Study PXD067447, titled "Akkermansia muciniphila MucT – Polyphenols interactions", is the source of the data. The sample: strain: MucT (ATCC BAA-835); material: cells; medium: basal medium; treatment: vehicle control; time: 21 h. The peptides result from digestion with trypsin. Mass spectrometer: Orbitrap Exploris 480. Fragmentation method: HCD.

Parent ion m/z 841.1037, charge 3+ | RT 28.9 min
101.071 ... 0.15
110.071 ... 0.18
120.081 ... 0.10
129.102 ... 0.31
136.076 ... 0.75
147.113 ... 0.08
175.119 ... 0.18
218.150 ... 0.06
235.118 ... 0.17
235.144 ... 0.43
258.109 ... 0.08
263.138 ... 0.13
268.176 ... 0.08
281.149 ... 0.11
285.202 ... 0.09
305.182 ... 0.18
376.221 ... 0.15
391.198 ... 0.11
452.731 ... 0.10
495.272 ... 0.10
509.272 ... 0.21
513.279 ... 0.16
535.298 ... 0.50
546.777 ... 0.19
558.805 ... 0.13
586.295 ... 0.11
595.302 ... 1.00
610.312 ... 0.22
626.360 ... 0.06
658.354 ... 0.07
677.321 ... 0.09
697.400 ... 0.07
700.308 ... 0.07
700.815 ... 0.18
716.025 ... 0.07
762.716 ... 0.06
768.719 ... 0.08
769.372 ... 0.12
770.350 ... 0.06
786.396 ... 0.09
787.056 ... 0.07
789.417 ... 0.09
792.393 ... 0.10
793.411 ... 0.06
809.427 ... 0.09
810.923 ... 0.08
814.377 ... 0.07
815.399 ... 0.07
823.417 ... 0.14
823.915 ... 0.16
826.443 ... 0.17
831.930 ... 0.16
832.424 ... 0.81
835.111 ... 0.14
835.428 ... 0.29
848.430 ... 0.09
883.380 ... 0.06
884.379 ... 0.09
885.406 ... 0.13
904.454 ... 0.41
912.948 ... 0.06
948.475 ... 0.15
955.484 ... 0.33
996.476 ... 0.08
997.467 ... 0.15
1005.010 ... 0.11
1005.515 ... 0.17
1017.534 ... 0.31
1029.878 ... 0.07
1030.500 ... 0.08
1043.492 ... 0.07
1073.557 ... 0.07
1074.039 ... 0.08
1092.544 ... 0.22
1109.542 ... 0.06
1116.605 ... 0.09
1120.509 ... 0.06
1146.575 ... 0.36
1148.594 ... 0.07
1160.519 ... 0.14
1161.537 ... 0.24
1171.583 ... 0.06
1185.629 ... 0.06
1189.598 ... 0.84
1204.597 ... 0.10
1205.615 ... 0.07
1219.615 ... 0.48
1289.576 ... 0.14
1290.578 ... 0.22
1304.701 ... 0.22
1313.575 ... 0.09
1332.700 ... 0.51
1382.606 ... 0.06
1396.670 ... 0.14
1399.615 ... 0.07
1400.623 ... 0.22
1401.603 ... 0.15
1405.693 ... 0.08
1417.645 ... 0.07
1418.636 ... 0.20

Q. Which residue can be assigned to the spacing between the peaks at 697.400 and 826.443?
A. A gap of 129.043 fits glutamate (E), residue mass 129.043.

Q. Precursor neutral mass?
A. 2520.289 Da, calculated as (m/z − 1.00728) × 3.

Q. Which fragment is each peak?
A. 147.113 y1 +K; 218.150 y2 +A; 305.182 y3 +S; 376.221 y4 +A; 513.279 y5 +H; 626.360 y6 +I; 697.400 y7 +A; 826.443 y8 +E; 955.484 y9 +E; 1092.544 y10 +H; 546.777 y10²⁺; 1189.598 y11 +P; 595.302 y11²⁺; 1405.693 y13 +CI; 809.427 y15²⁺ +IV; 263.138 b2 +VY; 904.454 b7; 452.731 b7²⁺; 1017.534 b8 +I; 509.272 b8²⁺; 1116.605 b9 +V; 558.805 b9²⁺; 1219.615 b10 +C; 610.312 b10²⁺; 1332.700 b11 +I; 848.430 b14²⁺ +PHE; 912.948 b15²⁺ +E; 948.475 b16²⁺ +A; 1005.010 b17²⁺ +I; 129.102 y1-H2O; 495.272 y5-H2O; 1171.583 y11-H2O; 586.295 y11-H2O²⁺; 235.144 a2; 1304.701 a11; 835.428 precursor-NH3³⁺; 235.118 internal-PH; 677.321 internal-PHEEAI; 101.071 imm. Q; 110.071 imm. H; 136.076 imm. Y; 1005.515 b17²⁺ 13C

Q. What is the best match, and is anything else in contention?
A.
1. VYRQLEDIVCIPHEEAIHASAK: 0.98

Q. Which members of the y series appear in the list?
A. y1, y2, y3, y4, y5, y6, y7, y8, y9, y10, y11, y13 and y15.

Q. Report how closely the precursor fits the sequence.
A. The computed m/z is 841.1004; the error is therefore +3.9 ppm.